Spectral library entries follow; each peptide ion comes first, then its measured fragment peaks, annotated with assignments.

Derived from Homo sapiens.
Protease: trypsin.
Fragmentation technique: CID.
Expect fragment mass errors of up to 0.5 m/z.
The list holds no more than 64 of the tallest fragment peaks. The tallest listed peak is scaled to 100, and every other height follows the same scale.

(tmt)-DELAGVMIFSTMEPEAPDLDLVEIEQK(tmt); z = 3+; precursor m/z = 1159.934
504.27   8 y2
529.62   8 b8^2
530.25   6
530.92   6
603.36   10 b9^2
633.23   18 y3
634.14   10 y3 M+1
658.22   8 b4
679.78   9
688.58   7
746.26   14 y4
747.09   10
754.02   12
764.26   11 y11^2
765.17   11
800.16   7 y12^2
814.27   25 b6
815.28   7 b6 M+1
858.50   6 y5-17
875.33   24 y5
876.31   15 y5 M+1
894.55   7
904.51   9
912.57   13
913.64   100
945.59   16 b7
946.99   8
950.20   10
976.28   16 b16^2
978.00   9 y15^2
1058.41   16 b8
1059.49   21
1060.46   6
1128.90   7
1133.89   7
1137.09   8 y18^2
1141.59   6
1142.41   18
1143.52   9
1193.41   7
1203.75   7
1205.49   11 b9
1206.50   19
1294.84   8
1451.84   6
1524.70   7 b12
1525.75   9
1526.72   13
1527.83   33 y11
1528.86   51
1529.85   26
1530.89   6
1653.84   40 b13
1654.86   77
1655.94   62
1657.23   12
1824.79   9 y14
1825.91   26
1827.00   22
1827.92   8
1951.88   10
1952.79   9
1953.77   8
1954.76   6
Certainty: 99%

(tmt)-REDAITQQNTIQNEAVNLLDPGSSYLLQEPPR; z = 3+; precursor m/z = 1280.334
369.14   2
626.12   1
630.17   6
631.12   2
739.29   2 y6
750.57   1
814.45   5 b5
852.39   2
871.53   2
936.03   4 b14^2
936.84   1
971.83   6
975.33   1
976.29   1
1012.82   1
1015.45   1
1020.91   4 b16^2
1021.78   4
1043.32   2
1044.45   2
1069.80   3
1078.12   6 b17^2
1078.99   5
1102.50   1
1103.50   1
1121.10   2
1134.85   13 b18^2
1136.18   2
1171.53   2
1182.74   1
1189.54   1
1190.95   6
1191.79   9
1240.47   10 b20-17^2
1246.55   1
1249.13   100 b20^2
1262.63   1
1263.51   1
1325.55   1
1326.39   1
1343.68   50 y12
1344.69   48 y12 M+1
1345.91   12
1458.74   11 y13
1459.76   8 y13 M+1
1460.77   2
1499.82   2 b11
1500.84   2 b11 M+1
1551.18   2
1571.82   5 y14
1572.91   6 y14 M+1
1607.71   1
1627.85   1 b12
1628.82   1 b12 M+1
1672.13   2
1684.93   2 y15
1685.95   2 y15 M+1
1728.05   1
1736.34   6 b29^2
1737.09   5
1798.97   3 y16
1800.01   4
1801.19   2
1969.92   1
Certainty: 99%

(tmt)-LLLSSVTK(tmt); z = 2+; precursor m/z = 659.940
230.20   39
315.29   18 a1
343.26   57 b1
376.29   39 y1
377.38   6 y1 M+1
428.27   8 a2
456.33   78 b2
457.32   6 b2 M+1
473.36   14
475.34   11
476.25   4
477.25   54 y2
478.34   7 y2 M+1
506.19   6
541.35   8 a3
569.32   75 b3
569.98   6
570.70   10
576.39   24 y3
581.09   4
585.33   15
587.34   5
619.28   8
623.96   4
626.35   4
628.26   11
637.99   24
642.04   13
643.57   8
645.12   10
646.53   4
648.22   8
651.01   40 p-18^2
663.23   5 y4
700.18   7
702.26   13
715.37   4 a5
725.36   12 b5-18
732.31   9 y5-18
738.08   4
743.33   18 b5
744.48   4 b5 M+1
750.41   100 y5
751.64   14
752.45   8
801.01   5
801.88   9
813.43   5
814.68   4
824.44   15 b6-18
842.42   16 b6
845.37   4 y6-18
846.31   7 y6-17
863.50   71 y6
943.44   14 b7
961.35   6
976.53   60 y7
977.69   8 y7 M+1
1089.63   18
1160.58   18
1161.57   30
1162.57   26
1163.63   18
1164.81   19
Certainty: 99%

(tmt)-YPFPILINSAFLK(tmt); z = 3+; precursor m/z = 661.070
319.11   9 b3^2 or y3^2
367.50   7
375.15   9
376.28   100 y1
377.21   22 y1 M+1
410.09   13
411.14   7
424.43   7
433.31   7
443.33   5
446.29   5
455.10   6
469.08   5
481.03   24 b6^2
489.24   51 y2
490.14   16
526.15   7
536.31   21
537.60   29 b7^2
540.52   5
560.73   10
562.15   17
571.21   5
595.05   5
599.14   9
599.96   5
601.15   6
603.70   6
604.88   5
606.98   6
608.27   6
615.36   6
616.20   81
617.15   34
625.05   18
626.00   12
629.17   16
630.03   6
631.14   10
633.23   6
634.14   6
636.19   48 y3
637.21   39
638.28   15
639.26   6
643.18   83
644.15   26
652.19   17
652.89   15
655.55   6
664.86   8
673.55   14 b10^2
707.27   6 y4
708.22   6
747.39   54 b11^2
794.38   5 y5
803.92   54 b12^2
847.31   12 b5
848.37   7 b5 M+1
908.31   7
909.49   5
960.35   8 b6
961.38   11
1074.78   6
Certainty: 99%